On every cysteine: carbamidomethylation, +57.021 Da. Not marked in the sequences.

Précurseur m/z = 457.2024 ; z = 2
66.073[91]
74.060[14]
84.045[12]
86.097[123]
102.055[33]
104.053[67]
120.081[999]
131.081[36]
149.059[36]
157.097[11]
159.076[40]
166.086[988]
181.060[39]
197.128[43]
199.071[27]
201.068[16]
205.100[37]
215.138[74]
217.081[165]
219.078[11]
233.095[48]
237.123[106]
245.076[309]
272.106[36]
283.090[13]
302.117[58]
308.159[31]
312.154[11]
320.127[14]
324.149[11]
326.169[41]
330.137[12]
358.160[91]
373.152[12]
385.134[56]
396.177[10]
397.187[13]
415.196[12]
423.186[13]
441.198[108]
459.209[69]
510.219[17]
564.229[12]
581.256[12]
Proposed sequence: DELTMSAF (prob. 0.99)
Molecular formula: C39H60N8O15S | Precursor mass error: +0.4 ppm | Matched intensity: 87% | Cleavages seen: 5 of 7 | Source protein: Scinderin (Scin, Q60604) | Residues: 448-455 | Taxon: Mus musculus | Precursor neutral mass: 912.390 Da | Specificity: one end was not made by the enzyme | Order taken from the database: D1-E2, M5-S6
Ion assignments:
66.073[91] unassigned
74.060[14] imm(T)
84.045[12] imm(E-H2O)
86.097[123] imm(L/I)
102.055[33] imm(E)
104.053[67] imm(M)
120.081[999] imm(F)
131.081[36] int(SA-CO)
149.059[36] unassigned
157.097[11] unassigned
159.076[40] int(SA)
166.086[988] y1
181.060[39] unassigned
197.128[43] int(LT-H2O)
199.071[27] unassigned
201.068[16] int(MS-H2O)
205.100[37] int(TM-CO)
215.138[74] int(LT)
217.081[165] a2
219.078[11] int(MS)
233.095[48] int(TM)
237.123[106] y2
245.076[309] b2
272.106[36] unassigned
283.090[13] unassigned
302.117[58] int(TMS-H2O)
308.159[31] unassigned
312.154[11] unassigned
320.127[14] int(TMS)
324.149[11] unassigned
326.169[41] unassigned
330.137[12] unassigned
358.160[91] b3
373.152[12] unassigned
385.134[56] unassigned
396.177[10] unassigned
397.187[13] unassigned
415.196[12] unassigned
423.186[13] unassigned
441.198[108] b4-H2O
459.209[69] b4
510.219[17] unassigned
564.229[12] unassigned
581.256[12] unassigned

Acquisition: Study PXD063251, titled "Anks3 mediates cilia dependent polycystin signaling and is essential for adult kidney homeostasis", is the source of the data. The sample derives from Mus musculus. Conditions of this sample: strain: Pkd1 flox/flox; Pax8rtTA; TetOCre; material: primary kidney cell culture; extract: anti-Anks3 immunoprecipitate, 75 kDa gel band. The digesting enzyme was trypsin. Acquired on Q Exactive Plus.